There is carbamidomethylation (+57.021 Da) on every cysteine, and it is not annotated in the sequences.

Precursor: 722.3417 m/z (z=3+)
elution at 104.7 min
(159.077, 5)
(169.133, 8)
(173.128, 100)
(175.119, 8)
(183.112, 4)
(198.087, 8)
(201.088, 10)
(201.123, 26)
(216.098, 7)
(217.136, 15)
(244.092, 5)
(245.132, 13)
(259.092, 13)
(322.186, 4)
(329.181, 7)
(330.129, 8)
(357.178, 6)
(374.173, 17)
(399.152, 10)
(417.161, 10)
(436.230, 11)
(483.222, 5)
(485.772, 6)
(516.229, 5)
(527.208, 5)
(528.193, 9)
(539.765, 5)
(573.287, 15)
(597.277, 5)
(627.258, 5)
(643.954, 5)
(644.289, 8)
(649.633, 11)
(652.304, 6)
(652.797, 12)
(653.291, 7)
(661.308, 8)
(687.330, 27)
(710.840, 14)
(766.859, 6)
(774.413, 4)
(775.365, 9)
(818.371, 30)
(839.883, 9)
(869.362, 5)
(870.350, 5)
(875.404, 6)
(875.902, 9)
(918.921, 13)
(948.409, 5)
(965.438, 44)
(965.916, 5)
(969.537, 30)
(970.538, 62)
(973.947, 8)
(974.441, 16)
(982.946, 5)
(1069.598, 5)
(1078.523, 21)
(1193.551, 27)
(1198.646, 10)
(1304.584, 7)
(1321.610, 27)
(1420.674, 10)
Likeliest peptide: SIQSAEEVQDLFMNHNFR
Assignment confidence: 99%
Other candidates: none found
Elemental formula: C93H141N27O31S
Calculated mass: 2164.0008 Da
Matched intensity: 69%
Taxon: Bacillus atrophaeus
Neutral mass: 2164.003 Da
Fragment assignments: int SA 159.077 | a2 173.128 | y1 175.119 | b2-18 183.112 | int QS-18 198.087 | int AE 201.088 | b2 201.123 | int QS 216.098 | int QD 244.092 | int EE 259.092 | y2 322.186 | b3 329.181 | int AEE 330.129 | int EVQ 357.178 | int SAEE 417.161 | y3 436.230 | y7^2 483.222 | y8^2 539.765 | y4 573.287 | y9^2 597.277 | y10-18^2 652.304 | y10-17^2 652.797 | y10^2 661.308 | y5 687.330 | y11^2 710.840 | y12^2 775.365 | y6 818.371 | y13^2 839.883 | y14^2 875.404 | y14^2 isotope 875.902 | y15^2 918.921 | y7-17 948.409 | y7 965.438 | y16-18^2 973.947 | y16-17^2 974.441 | y16^2 982.946 | y8 1078.523 | y9 1193.551 | y10-17 1304.584 | y10 1321.610 | y11 1420.674

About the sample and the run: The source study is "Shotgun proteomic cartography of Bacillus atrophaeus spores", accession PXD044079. The sample derives from Bacillus atrophaeus ATCC 9372. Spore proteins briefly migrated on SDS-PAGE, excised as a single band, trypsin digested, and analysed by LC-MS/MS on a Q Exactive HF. The sample: strain: ATCC 9372; material: spores; extract: SDS-PAGE single band, trypsin digest. The proteins had been digested by trypsin. Spectra from Q Exactive HF.